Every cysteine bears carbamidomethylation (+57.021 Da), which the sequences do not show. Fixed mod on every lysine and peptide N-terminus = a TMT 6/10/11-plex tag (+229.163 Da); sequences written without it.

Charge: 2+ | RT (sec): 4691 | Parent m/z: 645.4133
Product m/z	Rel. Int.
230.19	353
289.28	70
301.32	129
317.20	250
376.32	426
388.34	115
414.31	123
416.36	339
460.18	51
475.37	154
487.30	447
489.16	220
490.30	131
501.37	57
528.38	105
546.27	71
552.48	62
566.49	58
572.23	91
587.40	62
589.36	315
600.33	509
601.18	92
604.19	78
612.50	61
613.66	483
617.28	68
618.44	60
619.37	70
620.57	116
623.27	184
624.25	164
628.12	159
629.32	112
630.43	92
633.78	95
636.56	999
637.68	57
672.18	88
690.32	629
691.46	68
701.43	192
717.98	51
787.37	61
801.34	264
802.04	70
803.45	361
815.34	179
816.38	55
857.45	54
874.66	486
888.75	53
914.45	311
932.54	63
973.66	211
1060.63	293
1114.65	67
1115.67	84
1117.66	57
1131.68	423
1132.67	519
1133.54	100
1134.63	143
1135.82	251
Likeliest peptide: SVALTNVK 99%
Molecular formula: C52[13C]8H106N12[15N]2O16 | Matched intensity: 52% | Bond coverage: 7 of 7 | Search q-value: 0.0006 | From protein: Uncharacterized protein (PAPYR_10142, A0ABQ8UCF4) | Taxon: Paratrimastix pyriformis
Marked peaks:
- a1, 289.28
- b1, 317.20
- y1, 376.32
- a2, 388.34
- b2, 416.36
- y2, 475.37
- b3, 487.30
- y3, 589.36
- b4, 600.33
- b4 iso1, 601.18
- parent-H2O^2, 636.56
- y4, 690.32
- y4 iso1, 691.46
- b5, 701.43
- y5, 803.45
- b6, 815.34
- b6 iso1, 816.38
- y6-NH3, 857.45
- y6, 874.66
- b7, 914.45
- y7, 973.66

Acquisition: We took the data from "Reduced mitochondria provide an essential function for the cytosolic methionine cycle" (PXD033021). Organism of origin: Paratrimastix pyriformis. Sample conditions: material: cells; tmt channels: differential centrifugation subcellular fractions (LOPIT). Proteins were digested with trypsin. The fragmentation method was CID, and the measurements were made on Orbitrap Fusion. Low-resolution MS/MS; allow 0.5 m/z on fragment masses.